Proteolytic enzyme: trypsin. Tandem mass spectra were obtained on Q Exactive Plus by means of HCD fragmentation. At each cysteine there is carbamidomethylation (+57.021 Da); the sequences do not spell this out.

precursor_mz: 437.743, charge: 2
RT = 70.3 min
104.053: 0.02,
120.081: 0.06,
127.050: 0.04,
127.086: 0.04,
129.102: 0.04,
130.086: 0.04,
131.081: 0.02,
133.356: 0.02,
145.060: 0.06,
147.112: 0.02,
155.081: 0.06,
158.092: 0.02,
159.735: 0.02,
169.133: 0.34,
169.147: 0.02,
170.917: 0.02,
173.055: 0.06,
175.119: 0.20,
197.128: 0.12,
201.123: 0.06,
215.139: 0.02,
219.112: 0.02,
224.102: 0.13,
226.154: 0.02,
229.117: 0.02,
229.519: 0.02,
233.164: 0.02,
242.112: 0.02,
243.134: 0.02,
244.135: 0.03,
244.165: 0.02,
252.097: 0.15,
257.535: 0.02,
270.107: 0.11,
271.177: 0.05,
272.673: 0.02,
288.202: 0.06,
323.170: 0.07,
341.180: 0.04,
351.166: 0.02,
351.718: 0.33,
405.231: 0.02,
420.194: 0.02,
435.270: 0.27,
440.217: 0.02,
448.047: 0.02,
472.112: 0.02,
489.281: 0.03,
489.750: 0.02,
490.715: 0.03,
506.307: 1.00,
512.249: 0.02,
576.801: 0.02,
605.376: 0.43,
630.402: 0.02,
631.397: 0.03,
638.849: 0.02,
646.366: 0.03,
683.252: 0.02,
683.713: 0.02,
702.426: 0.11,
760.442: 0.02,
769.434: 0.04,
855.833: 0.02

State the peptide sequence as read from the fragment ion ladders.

The precursor m/z of 437.743 at charge 2+ translates to a neutral mass of 873.471 Da.

Take water plus a proton (19.018) as the start and read the y series from the C-terminus:
y1 175.119: +156.101 = R
y2 288.202: +113.083 = L/I
y3 435.270: +147.068 = F
y4 506.307: +71.037 = A
y5 605.376: +99.069 = V
y6 702.426: +97.050 = P
MH+ - last y ion: 172.05 = a gap consistent with D + G

Beginning at a proton (1.007), read the b ions from the N-terminus:
b2 173.055: +172.048 = a gap consistent with D + G
b3 270.107: +97.052 = P
b5 440.217: +170.110 = a gap consistent with A + V, or G + L/I
Step from the last b ion to MH+ less water: 416.25 = a gap that this step does not resolve

Putting the steps together: <gap 172.048>PVAFLR. This is not a full sequence. I and L are not distinguished.

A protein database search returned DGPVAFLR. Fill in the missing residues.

172.048: DG, 172.048 by calculation
Whole peptide: calculated 873.471 Da, measured 873.471.

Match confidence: 0.99
Ions assigned: y(1) at 175.119 | y(2) at 288.202 | y(3) at 435.270 | y(4) at 506.307 | y(5) at 605.376 | y(6) at 702.426 | y(6)(2+) at 351.718 | b(2) at 173.055 | b(3) at 270.107 | b(5) at 440.217 | y(1)-NH3 at 158.092 | y(2)-NH3 at 271.177 | y(4)-NH3 at 489.281 | b(3)-H2O at 252.097 | b(4)-H2O at 351.166 | a(2) at 145.060 | a(3) at 242.112 | int GP-CO at 127.086 | int GP at 155.081 | int PV-CO at 169.133 | int PV at 197.128 | int AF at 219.112 | F immonium at 120.081